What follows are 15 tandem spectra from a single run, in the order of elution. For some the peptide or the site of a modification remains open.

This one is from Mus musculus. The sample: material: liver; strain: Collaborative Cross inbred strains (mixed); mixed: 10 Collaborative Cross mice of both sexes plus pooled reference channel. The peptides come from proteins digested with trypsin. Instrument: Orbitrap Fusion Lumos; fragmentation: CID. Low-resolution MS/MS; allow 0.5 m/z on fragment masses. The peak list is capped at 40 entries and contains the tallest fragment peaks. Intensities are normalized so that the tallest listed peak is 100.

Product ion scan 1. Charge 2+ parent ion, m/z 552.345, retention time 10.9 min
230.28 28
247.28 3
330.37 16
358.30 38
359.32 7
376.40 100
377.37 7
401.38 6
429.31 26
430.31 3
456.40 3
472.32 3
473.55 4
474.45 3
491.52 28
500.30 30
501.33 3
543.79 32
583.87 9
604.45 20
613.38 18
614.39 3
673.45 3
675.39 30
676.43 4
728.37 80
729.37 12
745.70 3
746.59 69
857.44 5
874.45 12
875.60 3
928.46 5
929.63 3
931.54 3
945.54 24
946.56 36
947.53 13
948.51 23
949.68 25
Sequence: (tmt)-M(ox)ALAILAR
Confidence: medium
What each peak is: y4 472.32, precursor-H2O++ 543.79, a4 604.45, b5 745.70

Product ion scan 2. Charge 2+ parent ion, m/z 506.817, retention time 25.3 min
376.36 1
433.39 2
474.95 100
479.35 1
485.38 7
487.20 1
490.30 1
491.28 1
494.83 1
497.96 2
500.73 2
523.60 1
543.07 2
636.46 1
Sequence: unidentified

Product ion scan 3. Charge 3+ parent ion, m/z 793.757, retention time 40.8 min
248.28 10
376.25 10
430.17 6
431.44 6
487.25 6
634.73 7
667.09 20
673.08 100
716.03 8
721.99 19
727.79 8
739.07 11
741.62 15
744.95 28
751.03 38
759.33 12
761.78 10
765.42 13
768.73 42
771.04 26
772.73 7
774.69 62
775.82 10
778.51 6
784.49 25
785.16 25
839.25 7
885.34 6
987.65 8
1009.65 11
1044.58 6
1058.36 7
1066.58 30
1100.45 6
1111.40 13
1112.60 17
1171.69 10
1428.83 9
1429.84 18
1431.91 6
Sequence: unidentified

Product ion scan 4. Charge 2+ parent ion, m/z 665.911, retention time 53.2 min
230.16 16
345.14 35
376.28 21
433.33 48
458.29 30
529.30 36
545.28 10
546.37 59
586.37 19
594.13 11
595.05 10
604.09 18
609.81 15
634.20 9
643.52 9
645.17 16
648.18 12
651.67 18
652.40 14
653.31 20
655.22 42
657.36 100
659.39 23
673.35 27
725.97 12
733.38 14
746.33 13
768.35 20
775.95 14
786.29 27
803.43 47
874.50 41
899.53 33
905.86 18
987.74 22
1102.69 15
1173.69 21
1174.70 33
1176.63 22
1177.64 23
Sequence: no confident match

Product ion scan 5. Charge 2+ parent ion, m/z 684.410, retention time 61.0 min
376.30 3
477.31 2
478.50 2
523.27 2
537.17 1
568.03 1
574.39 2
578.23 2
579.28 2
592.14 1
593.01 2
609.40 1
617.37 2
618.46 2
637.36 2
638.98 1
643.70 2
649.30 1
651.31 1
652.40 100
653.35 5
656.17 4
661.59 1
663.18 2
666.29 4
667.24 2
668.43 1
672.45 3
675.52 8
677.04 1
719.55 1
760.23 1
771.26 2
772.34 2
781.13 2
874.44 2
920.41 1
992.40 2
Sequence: (tmt)-M(ox)ALAVNFK(tmt)
Confidence: low
What each peak is: y1 376.30, y3 637.36, precursor-H2O++ 675.52, b7 992.40

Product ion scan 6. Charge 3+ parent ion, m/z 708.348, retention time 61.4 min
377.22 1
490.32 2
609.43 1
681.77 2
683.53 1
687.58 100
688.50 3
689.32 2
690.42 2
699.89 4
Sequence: unassigned

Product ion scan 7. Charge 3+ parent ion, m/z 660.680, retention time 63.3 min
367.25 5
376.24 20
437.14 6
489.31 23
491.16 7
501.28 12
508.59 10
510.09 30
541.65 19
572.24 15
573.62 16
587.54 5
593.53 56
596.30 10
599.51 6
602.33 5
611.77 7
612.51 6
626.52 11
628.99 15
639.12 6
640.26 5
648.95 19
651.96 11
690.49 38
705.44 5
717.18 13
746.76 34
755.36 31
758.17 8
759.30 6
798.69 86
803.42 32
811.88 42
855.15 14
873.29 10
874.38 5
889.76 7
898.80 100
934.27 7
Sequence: not identified

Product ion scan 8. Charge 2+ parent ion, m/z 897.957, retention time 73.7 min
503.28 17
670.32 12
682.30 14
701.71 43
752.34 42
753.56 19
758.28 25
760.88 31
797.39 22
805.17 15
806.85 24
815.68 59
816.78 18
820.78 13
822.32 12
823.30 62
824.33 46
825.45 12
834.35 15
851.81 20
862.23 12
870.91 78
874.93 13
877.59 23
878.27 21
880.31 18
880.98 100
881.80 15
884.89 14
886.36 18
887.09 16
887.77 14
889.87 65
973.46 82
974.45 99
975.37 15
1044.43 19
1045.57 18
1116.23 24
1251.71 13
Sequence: no confident match

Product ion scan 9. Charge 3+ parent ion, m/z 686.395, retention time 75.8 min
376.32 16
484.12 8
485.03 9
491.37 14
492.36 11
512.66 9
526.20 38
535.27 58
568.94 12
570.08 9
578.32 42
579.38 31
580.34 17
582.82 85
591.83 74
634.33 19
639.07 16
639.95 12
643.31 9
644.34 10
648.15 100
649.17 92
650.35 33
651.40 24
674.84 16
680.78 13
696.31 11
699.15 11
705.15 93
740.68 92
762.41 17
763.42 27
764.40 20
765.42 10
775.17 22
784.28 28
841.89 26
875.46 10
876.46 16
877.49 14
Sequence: unknown

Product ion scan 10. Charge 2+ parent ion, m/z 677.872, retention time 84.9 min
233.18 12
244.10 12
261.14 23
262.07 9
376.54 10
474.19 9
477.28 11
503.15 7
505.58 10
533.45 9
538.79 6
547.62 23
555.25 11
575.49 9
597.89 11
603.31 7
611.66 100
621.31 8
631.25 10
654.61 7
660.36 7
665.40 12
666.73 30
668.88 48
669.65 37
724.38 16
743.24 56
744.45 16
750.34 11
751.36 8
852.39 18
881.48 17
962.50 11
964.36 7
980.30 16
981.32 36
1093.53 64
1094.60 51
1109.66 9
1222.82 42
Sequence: not identified

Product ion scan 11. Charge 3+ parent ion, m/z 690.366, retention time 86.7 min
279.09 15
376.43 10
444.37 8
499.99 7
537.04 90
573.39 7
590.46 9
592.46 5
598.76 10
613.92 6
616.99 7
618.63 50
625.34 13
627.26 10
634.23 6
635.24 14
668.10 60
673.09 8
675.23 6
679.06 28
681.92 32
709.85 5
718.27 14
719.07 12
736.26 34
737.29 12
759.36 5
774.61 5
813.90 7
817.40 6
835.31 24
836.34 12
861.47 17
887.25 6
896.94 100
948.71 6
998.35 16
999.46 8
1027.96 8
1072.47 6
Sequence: no reliable match

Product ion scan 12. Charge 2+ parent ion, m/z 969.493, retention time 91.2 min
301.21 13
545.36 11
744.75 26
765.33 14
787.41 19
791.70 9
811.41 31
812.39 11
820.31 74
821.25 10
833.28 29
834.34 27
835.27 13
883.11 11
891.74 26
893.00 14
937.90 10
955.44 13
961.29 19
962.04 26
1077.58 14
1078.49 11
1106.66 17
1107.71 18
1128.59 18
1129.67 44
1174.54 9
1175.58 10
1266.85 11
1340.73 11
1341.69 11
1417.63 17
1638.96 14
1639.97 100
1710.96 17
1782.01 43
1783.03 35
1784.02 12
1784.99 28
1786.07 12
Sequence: no peptide assigned

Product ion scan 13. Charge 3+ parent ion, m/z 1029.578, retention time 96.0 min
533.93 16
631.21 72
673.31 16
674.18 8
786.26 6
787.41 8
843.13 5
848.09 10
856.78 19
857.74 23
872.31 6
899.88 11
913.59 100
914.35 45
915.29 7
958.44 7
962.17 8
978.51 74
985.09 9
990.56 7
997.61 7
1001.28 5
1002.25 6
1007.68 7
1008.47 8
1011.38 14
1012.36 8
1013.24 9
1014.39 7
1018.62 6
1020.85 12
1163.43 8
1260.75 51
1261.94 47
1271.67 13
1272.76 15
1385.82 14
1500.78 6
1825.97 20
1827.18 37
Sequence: no reliable match

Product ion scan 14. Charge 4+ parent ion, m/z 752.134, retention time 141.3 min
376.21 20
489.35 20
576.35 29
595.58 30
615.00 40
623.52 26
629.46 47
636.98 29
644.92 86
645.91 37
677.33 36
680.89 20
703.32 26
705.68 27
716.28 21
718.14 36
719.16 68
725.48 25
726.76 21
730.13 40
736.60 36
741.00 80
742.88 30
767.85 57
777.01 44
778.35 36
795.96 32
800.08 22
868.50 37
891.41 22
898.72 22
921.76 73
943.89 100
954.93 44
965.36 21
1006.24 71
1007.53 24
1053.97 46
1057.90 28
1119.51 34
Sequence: none found

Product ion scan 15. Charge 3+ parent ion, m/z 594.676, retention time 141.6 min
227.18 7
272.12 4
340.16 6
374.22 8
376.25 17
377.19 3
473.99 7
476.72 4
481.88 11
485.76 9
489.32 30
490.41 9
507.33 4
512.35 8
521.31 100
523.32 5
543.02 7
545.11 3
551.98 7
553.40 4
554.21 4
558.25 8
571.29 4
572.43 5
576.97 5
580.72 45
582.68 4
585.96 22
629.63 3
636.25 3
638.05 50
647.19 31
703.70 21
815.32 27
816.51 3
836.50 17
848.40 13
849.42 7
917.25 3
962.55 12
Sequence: no peptide assigned